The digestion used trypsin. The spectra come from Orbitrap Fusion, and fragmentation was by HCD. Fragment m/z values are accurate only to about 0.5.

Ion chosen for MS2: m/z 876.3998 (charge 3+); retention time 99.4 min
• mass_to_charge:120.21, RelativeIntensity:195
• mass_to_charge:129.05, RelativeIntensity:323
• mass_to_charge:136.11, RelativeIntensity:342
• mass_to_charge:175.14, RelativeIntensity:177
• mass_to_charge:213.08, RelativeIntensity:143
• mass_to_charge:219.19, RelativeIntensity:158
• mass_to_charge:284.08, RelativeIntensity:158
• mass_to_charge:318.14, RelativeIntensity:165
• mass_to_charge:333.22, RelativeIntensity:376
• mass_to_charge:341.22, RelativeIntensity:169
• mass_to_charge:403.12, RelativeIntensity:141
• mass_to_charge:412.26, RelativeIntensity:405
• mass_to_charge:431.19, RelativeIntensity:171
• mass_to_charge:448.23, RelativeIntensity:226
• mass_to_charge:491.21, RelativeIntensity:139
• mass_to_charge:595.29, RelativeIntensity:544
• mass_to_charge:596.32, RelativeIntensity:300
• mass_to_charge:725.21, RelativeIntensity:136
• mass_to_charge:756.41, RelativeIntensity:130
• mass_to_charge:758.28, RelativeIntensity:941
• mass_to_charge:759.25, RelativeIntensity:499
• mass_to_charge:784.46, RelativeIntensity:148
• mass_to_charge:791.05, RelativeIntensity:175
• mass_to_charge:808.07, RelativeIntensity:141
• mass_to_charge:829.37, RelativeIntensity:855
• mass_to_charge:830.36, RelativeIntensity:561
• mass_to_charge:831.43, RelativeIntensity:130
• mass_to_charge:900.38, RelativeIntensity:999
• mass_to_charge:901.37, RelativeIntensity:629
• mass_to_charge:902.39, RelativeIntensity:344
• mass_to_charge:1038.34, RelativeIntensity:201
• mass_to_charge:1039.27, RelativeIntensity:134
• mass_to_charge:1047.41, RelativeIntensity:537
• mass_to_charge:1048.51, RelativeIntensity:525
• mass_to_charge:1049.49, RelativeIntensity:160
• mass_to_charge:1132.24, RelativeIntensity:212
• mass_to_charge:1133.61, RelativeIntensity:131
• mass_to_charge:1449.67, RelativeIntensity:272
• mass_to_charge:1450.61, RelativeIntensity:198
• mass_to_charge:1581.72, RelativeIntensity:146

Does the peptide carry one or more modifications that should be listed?
No, nothing to report.

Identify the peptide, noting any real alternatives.
KVLAPDMFTESDDMFAAYFDSAR
ID confidence: 99%

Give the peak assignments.
120.21 -> immonium F; 136.11 -> immonium Y; 175.14 -> y1; 333.22 -> y3; 341.22 -> b3; 412.26 -> b4; 431.19 -> y4-NH3; 448.23 -> y4; 491.21 -> b5-H2O; 595.29 -> y5; 725.21 -> b13²⁺; 758.28 -> y6; 759.25 -> y6 M+1; 791.05 -> b14²⁺; 829.37 -> y7; 830.36 -> y7 M+1; 900.38 -> y8; 901.37 -> y8 M+1; 1047.41 -> y9; 1449.67 -> b13; 1450.61 -> b13 M+1